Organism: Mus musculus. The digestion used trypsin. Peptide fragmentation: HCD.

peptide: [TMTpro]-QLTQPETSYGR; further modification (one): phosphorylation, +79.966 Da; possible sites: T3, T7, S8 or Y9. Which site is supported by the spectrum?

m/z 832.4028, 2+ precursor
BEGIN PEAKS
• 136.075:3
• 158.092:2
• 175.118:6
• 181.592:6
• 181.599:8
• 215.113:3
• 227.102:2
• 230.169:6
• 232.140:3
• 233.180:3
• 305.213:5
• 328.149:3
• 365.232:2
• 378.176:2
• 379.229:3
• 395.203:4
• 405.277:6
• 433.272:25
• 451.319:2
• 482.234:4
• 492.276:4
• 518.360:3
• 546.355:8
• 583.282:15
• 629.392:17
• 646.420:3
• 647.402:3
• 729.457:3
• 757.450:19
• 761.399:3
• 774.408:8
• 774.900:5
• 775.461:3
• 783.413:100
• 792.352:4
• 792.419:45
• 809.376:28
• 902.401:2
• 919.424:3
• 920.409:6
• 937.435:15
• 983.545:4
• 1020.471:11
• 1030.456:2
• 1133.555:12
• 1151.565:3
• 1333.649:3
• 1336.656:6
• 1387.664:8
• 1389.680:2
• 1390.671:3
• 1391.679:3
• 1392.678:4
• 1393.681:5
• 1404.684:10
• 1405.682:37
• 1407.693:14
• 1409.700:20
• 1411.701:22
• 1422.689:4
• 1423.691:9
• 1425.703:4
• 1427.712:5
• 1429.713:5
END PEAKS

The site is T3: [TMTpro]-QLT[Phospho]QPETSYGR. The site that agrees with y5 at 583.282, y7 at 809.376 and y8 at 937.435 is T3 and not T7. Agreement with y5 at 583.282, y7 at 809.376 and y8 at 937.435 is found for T3 but not for S8. The ion evidence from y5 at 583.282, y7 at 809.376 and y8 at 937.435 matches a modified T3 and not a modification on Y9.

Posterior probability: 99%
Interpreted peaks: y1 (175.118) | y2 (232.140) | y3 (395.203) | y4 (482.234) | y5 (583.282) | y7 (809.376) | y8 (937.435) | b1 (433.272) | b2 (546.355) | y1-NH3 (158.092) | y2-NH3 (215.113) | y3-NH3 (378.176) | y7-NH3 (792.352) | y8-H2O (919.424) | y8-NH3 (920.409) | y9-H3PO4 (1020.471) | y10-H3PO4 (1133.555) | b3-H3PO4 (629.392) | b4-H3PO4 (757.450) | b6-H3PO4 (983.545) | a1 (405.277) | a2 (518.360) | parent-H3PO4++ (783.413) | int. PE (227.102) | int. PET (328.149) | imm(Y) (136.075) | cleaved tag (305.213)